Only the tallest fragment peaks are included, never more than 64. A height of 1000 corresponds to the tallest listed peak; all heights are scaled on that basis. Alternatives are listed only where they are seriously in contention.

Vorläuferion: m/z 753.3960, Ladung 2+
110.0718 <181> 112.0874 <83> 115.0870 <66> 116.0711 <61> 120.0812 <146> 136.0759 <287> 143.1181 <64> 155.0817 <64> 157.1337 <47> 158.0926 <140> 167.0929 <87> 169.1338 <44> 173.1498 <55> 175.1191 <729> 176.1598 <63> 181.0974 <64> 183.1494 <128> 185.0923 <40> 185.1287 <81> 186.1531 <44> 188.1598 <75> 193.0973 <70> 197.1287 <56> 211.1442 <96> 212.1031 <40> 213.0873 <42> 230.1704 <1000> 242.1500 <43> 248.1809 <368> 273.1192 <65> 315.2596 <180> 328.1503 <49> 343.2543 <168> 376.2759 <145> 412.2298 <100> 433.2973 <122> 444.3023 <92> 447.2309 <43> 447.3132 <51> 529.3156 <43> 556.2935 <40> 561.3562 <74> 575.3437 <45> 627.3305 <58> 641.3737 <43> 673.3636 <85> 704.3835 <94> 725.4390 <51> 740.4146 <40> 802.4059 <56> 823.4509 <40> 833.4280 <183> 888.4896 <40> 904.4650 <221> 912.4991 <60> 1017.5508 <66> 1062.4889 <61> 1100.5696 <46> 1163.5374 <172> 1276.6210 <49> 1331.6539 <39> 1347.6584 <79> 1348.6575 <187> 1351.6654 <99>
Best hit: [+229.1629]-ITMEEAIQADR
ID confidence: 99%
Competing matches: none found
PTMs: a TMT 6/10/11-plex tag on the N-terminus | Molecular formula: C60[13C]4H109N16[15N]O22S | Precursor mass error: +1.1 ppm | Bonds covered: 8 of 10 | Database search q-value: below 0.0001 | Protein match: Protein Thf1 (thf1, Q31MY4) | Location: 205-215 | Taxon: Synechococcus elongatus | Precursor neutral mass: 1504.777 Da
Peak identities:
m/z 175.1191: y1
m/z 673.3636: y6
m/z 802.4059: y7
m/z 1062.4889: y9
m/z 1163.5374: y10
m/z 343.2543: b1
m/z 444.3023: b2
m/z 575.3437: b3
m/z 704.3835: b4
m/z 833.4280: b5
m/z 904.4650: b6
m/z 1017.5508: b7
m/z 158.0926: y1-17
m/z 273.1192: y2-17
m/z 315.2596: a1
m/z 112.0874: R-17 immonium
m/z 230.1704: whole tag

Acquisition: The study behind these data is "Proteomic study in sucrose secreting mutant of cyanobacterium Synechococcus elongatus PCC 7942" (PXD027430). The sample material stems from Synechococcus elongatus PCC 7942 = FACHB-805. The sample: strain: PCC 7942. Digested with trypsin. MS used: Q Exactive HF.